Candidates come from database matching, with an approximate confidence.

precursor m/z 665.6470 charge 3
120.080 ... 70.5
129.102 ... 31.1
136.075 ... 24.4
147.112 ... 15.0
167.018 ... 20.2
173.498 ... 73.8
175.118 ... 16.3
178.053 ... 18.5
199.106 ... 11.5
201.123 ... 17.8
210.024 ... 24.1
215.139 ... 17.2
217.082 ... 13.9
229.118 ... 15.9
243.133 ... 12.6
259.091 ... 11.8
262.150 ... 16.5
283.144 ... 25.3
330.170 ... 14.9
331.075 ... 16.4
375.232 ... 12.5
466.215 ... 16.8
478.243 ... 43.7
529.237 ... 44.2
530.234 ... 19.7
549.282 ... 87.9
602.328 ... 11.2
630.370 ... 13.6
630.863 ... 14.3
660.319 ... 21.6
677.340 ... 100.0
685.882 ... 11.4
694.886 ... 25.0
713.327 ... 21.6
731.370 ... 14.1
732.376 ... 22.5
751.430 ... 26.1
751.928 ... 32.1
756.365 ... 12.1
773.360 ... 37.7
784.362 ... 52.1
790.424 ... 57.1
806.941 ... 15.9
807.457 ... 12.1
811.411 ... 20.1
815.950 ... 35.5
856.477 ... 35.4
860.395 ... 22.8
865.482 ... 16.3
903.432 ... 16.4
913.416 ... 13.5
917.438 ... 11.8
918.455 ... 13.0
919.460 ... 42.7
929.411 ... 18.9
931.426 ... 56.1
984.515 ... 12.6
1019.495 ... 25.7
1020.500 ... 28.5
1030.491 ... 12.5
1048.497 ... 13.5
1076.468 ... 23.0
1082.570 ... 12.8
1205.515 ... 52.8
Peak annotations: 120.080 (immonium F) | 175.118 (y1) | 201.123 (internal-LS) | 215.139 (internal-EI-CO) | 217.082 (internal-SE) | 243.133 (internal-EI) | 259.091 (internal-EE) | 262.150 (y2) | 330.170 (y6-H2O^2) | 375.232 (y3) | 478.243 (y4) | 529.237 (b4) | 549.282 (y5) | 660.319 (y6-NH3) | 677.340 (y6) | 773.360 (b6) | 790.424 (y7) | 860.395 (b7) | 919.460 (y8) | 929.411 (b8-H2O) | 1030.491 (y9-H2O) | 1048.497 (y9) | 1076.468 (b9) | 1205.515 (b10)
Shortlist:
1. NREEPFSSEEIQACLSR, probability 0.99
Modified residues: none
Monoisotopic mass: 1993.9164 Da
Precursor error: +1.4 ppm
Intensity explained: 47%
Cleavages seen: 12 of 16
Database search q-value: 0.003
Organism: Mus musculus
Observed mass: 1993.919 Da

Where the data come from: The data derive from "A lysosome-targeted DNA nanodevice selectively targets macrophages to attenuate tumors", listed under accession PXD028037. Sample from Mus musculus. Protease used: trypsin. How were the spectra acquired? On Orbitrap Fusion Lumos, using HCD.